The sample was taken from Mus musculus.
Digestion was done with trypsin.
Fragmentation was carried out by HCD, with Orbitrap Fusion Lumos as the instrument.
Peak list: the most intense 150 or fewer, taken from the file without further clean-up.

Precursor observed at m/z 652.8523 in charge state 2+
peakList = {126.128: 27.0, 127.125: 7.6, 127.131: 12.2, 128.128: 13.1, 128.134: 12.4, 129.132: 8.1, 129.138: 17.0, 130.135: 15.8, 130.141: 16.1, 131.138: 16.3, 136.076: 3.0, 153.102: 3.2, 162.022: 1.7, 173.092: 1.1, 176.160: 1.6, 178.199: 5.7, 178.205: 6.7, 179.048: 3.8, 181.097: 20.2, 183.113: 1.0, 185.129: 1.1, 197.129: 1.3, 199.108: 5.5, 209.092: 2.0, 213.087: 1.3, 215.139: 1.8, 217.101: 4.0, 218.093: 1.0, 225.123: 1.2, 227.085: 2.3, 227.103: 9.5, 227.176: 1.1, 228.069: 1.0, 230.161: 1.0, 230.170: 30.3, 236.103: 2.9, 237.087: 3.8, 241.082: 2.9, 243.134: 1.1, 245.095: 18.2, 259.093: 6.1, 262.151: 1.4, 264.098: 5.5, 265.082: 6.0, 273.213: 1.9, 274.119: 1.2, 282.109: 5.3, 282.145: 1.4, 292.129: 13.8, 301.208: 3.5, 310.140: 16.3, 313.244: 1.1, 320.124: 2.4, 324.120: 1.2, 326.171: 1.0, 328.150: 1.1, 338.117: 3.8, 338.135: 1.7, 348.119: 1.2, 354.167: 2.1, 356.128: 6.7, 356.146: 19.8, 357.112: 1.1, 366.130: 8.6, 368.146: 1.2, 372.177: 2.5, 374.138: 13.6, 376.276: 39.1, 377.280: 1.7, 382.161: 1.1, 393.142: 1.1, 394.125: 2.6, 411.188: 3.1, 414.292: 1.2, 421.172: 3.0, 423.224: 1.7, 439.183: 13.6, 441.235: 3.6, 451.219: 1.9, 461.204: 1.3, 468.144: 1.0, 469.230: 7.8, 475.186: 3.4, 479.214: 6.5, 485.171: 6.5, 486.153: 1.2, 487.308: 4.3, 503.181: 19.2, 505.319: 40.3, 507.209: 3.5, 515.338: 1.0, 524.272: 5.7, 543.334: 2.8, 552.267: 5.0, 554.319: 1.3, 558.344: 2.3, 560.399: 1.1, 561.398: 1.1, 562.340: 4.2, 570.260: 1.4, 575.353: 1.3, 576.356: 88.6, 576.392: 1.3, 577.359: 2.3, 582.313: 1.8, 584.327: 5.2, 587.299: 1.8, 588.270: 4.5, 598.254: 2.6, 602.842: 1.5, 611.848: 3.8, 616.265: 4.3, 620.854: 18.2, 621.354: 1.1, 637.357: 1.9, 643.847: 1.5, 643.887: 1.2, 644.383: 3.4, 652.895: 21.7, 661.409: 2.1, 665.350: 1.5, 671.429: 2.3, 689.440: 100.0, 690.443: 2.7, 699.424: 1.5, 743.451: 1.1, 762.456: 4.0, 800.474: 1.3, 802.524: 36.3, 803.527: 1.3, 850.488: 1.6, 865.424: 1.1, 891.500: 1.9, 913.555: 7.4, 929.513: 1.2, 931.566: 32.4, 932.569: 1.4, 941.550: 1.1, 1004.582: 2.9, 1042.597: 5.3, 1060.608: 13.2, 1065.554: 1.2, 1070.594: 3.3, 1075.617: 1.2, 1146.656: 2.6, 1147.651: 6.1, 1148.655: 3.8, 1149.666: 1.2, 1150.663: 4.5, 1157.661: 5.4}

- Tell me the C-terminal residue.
  K (lysine).

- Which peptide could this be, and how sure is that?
  1. M[Oxidation]PEEILAEK[TMT6plex] (secure, 99%)

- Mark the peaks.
  - 689.440: y_4
- 576.356: y_3
- 505.319: y_2
- 376.276: y_1
- 802.524: y_5
- 931.566: y_6
- 230.170: cleaved tag
- 126.128: reporter ion
- 181.097: b_2-CH4SO
- 356.146: internal PEE
- 503.181: b_4
- 245.095: b_2
- 620.854: parent-CH4SO++
- 129.138: reporter ion
- 131.138: reporter ion
- 310.140: b_3-CH4SO
- 130.141: reporter ion
- 130.135: reporter ion
- 374.138: b_3
- 439.183: b_4-CH4SO
- 1060.608: y_7
- 128.128: reporter ion
- 128.134: reporter ion
- 127.131: reporter ion
- 227.103: internal PE
- 129.132: reporter ion
- 469.230: internal PEEI
- 127.125: reporter ion
- 913.555: y_6-H2O
- 356.128: b_3-H2O
- 485.171: b_4-H2O
- 259.093: internal EE
- 199.108: internal PE-CO
- 1157.661: y_8
- 1042.597: y_7-H2O
- 552.267: b_5-CH4SO
- 588.270: a_5
- 487.308: y_2-H2O
- 616.265: b_5
- 217.101: a_2
- 475.186: a_4
- 241.082: internal EE-H2O
- 690.443: y_4 13C
- 598.254: b_5-H2O
- 372.177: internal EEI
- 671.429: y_4-H2O
- 577.359: y_3 13C
- 227.085: b_2-H2O
- 558.344: y_3-H2O
- 354.167: internal EEI-H2O
- 209.092: internal PE-H2O
- 582.313: internal PEEIL
- 215.139: internal EI-CO
- 338.135: internal PEE-H2O
- 377.280: y_1 13C
- 665.350: b_6-CH4SO
- 643.847: parent-H2O++
- 932.569: y_6 13C
- 803.527: y_5 13C
- 225.123: internal EI-H2O
- 227.176: internal IL
- 621.354: parent-CH4SO++ 13C
- 185.129: internal LA
- 243.134: internal EI

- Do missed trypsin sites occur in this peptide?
  Missed sites: 0.

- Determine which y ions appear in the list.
  y1, y2, y3, y4, y5, y6, y7 and y8.

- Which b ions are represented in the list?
  b2, b3, b4 and b5.